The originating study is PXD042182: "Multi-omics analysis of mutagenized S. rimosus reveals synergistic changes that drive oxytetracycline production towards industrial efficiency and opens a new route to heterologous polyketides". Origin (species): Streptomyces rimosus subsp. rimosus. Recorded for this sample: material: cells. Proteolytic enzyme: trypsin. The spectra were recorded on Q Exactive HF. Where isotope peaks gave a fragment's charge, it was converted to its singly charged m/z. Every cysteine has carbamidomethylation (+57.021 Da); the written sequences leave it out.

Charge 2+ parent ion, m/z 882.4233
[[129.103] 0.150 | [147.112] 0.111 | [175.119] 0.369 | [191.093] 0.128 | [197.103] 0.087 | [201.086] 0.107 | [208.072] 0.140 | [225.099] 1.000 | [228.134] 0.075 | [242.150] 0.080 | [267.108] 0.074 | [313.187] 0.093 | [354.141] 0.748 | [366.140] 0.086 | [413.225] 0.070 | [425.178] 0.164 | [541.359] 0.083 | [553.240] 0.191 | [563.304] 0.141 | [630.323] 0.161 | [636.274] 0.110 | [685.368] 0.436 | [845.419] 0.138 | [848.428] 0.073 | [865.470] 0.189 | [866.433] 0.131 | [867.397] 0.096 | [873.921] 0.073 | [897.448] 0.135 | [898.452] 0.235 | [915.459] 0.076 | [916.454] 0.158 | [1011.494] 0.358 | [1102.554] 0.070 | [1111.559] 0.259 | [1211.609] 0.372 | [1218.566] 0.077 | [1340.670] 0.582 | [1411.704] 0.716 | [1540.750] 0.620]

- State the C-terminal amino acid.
  Arginine (R)

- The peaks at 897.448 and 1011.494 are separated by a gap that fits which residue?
  A residue mass of 114.043, that of asparagine (N), matches the observed gap of 114.046.

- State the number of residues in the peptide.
  It has 16 residues.

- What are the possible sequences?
  SHEAGATVNPDSYFLR (almost certain, 99%)

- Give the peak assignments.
  y1 175.12
a2 197.10
int. EA 201.09
b2 225.10
int. HE 267.11
b3 354.14
b4 425.18
b6 553.24
b7-H2O 636.27
y5 685.37
b9 867.40
y7 897.45
y8 1011.49
y10 1211.61

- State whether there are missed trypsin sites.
  No missed cleavages.

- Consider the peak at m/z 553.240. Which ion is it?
  m/z 553.240: b6, the first 6 residues (SHEAGA), charge 1+.

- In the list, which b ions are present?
  b2, b3, b4, b6 and b9.

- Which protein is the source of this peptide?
  Alanine dehydrogenase (SRIMR7_37745, A0ABY3ZEW4), residues 33 to 48.